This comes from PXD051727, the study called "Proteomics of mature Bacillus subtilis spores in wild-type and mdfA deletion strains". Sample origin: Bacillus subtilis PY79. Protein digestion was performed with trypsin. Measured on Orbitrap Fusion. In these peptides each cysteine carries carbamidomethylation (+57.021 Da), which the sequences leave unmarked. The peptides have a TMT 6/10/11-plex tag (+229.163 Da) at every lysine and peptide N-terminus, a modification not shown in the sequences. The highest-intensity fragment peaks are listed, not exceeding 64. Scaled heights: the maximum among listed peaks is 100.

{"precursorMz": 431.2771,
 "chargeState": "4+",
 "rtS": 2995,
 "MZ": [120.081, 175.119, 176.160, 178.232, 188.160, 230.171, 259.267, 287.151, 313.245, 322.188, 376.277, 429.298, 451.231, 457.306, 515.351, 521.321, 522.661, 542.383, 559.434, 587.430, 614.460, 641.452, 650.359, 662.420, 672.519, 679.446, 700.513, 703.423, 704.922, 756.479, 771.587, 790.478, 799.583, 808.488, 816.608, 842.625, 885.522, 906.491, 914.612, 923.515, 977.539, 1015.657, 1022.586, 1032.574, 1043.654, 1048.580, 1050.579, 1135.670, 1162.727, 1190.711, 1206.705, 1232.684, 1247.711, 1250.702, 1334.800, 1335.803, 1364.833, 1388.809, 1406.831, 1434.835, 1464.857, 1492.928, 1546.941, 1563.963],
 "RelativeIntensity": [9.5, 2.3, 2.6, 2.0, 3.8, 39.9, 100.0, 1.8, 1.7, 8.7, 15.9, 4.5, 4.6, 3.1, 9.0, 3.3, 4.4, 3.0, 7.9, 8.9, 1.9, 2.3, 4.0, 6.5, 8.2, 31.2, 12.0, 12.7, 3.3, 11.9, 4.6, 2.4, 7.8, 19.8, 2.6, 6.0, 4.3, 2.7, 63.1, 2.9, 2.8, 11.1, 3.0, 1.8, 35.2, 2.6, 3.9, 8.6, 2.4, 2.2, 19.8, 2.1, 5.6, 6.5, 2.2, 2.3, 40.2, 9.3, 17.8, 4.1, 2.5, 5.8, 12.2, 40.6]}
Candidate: KLVDEFRK
Conf.: 99%
Other contenders: n/a
Mods: only the fixed ones | Elemental formula: C71[13C]12H139N16[15N]3O19 | Error: -0.9 ppm | Explained intensity: 46% | Cleavages seen: 7 of 7 | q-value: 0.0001 | Protein match: Uncharacterized isochorismatase family protein YwoC (ywoC, P94573) | Protein positions: 38-45 | Taxon: Bacillus subtilis | Precursor neutral mass: 1721.079 Da | Order not fixed by the main ion series: none
Assignments: 376.277 -> y(1), 679.446 -> y(3), 808.488 -> y(4), 923.515 -> y(5), 1022.586 -> y(6), 1135.670 -> y(7), 587.430 -> b(1), 700.513 -> b(2), 799.583 -> b(3), 914.612 -> b(4), 1043.654 -> b(5), 1190.711 -> b(6), 515.351 -> y(2)-NH3, 662.420 -> y(3)-NH3, 790.478 -> y(4)-H2O, 906.491 -> y(5)-NH3, 559.434 -> a(1), 672.519 -> a(2), 771.587 -> a(3), 1015.657 -> a(5), 1162.727 -> a(6), 120.081 -> imm F, 230.171 -> tag ion